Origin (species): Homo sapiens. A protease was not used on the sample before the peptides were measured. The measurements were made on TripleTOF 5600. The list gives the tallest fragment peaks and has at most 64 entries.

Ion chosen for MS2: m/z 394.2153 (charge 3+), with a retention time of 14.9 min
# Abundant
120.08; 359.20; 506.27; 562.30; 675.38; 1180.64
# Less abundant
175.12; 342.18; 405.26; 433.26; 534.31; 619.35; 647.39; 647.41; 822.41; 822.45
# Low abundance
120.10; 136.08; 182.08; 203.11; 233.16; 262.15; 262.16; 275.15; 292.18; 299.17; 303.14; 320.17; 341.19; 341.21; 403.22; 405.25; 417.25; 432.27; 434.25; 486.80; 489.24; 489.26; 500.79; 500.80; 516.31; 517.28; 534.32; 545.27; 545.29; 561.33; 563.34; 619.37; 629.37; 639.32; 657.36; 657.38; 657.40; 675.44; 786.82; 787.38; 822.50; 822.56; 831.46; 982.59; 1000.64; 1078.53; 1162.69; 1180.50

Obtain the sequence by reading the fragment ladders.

For the precursor at m/z 394.2153 in charge state 3+, the neutral mass is 1179.624 Da.

y ladder from the C-terminus, baseline water + proton = 19.018:
y1 175.12: +156.10 = R
y2 262.15: +87.03 = S
y3 359.20: +97.05 = P
y4 506.27: +147.07 = F
y5 619.35: +113.08 = L/I
The whole peptide (MH+) lies 561.28 above the last y ion, matching a gap (residues unknown)

b ladder (N-terminus first), start = proton (1.007):
b2 320.17: +319.16 = a gap that fits R + Y (order open)
b3 433.26: +113.09 = L/I
b4 562.30: +129.04 = E
b5 675.38: +113.08 = L/I
b6 822.45: +147.07 = F
From the end of the b ladder to the whole peptide (MH+, less water): 340.17 = a gap (residues unknown)

The steps fix <gap 319.16>LELFPSR, where a mass stands for residues that they leave open. L = Leu or Ile.

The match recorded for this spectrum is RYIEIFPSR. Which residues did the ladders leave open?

319.16 Da is RY, whose residues add up to 319.164.
The whole peptide comes to 1179.640 Da, against 1179.624 measured.

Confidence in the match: 99%
Ion assignments: 120.08 immonium F, 136.08 immonium Y, 175.12 y1, 262.15 y2, 292.18 a2, 320.17 b2, 341.19 y3-H2O, 342.18 y3-NH3, 359.20 y3, 403.22 b6-NH3 2+, 405.26 a3, 433.26 b3, 489.24 y4-NH3, 506.27 y4, 534.31 a4, 545.27 b4-NH3, 562.30 b4, 619.35 y5, 647.39 a5, 657.38 b5-H2O, 675.38 b5, 822.45 b6